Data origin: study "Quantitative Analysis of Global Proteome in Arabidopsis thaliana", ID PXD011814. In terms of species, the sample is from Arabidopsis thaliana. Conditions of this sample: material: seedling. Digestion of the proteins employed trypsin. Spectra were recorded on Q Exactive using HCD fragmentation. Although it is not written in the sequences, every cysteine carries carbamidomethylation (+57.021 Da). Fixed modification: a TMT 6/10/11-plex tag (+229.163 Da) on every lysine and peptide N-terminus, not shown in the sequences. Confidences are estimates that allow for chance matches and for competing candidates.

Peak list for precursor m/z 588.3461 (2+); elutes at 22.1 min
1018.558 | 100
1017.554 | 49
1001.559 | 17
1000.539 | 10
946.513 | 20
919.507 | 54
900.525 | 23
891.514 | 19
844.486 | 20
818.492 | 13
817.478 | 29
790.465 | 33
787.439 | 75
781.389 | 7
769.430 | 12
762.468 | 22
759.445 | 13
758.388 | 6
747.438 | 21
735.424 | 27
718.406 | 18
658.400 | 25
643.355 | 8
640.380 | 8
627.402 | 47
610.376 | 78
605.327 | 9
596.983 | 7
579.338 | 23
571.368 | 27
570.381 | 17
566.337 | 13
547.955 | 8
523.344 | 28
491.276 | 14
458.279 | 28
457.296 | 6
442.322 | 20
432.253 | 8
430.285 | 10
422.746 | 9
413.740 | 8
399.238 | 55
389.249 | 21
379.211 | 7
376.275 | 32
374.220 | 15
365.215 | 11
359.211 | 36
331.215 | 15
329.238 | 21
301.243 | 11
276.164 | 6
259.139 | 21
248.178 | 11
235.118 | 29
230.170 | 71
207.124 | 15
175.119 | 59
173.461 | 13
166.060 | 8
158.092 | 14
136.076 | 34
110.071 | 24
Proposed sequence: EVISEITR
Probability: 0.99
Modified residues: only the fixed ones
Elemental formula: C48[13C]4H91N12[15N]O17
Monoisotopic mass: 1174.6760 Da
Precursor error: +1.4 ppm
Intensity explained: 37%
Backbone bonds with an ion: 7 of 7
Neutral mass: 1174.678 Da
Fragment ions:
* 158.092 = y1-17
* 175.119 = y1
* 230.170 = whole tag
* 259.139 = y2-17
* 276.164 = y2
* 331.215 = a1
* 359.211 = b1
* 389.249 = y3
* 430.285 = a2
* 458.279 = b2
* 571.368 = b3
* 579.338 = p-18(2+)
* 605.327 = y5
* 640.380 = b4-18
* 658.400 = b4
* 718.406 = y6
* 759.445 = a5
* 769.430 = b5-18
* 787.439 = b5
* 817.478 = y7
* 900.525 = b6
* 1001.559 = b7
Probable second peptide in the scan: VIQGYEPHSFK, 3+, precursor 588.33. Ions: y1 376.275, b2 442.322, y2 523.344, b3 570.381, y3 610.376, b4 627.402, y4 747.438, b5 790.465, y5 844.486, b6 919.507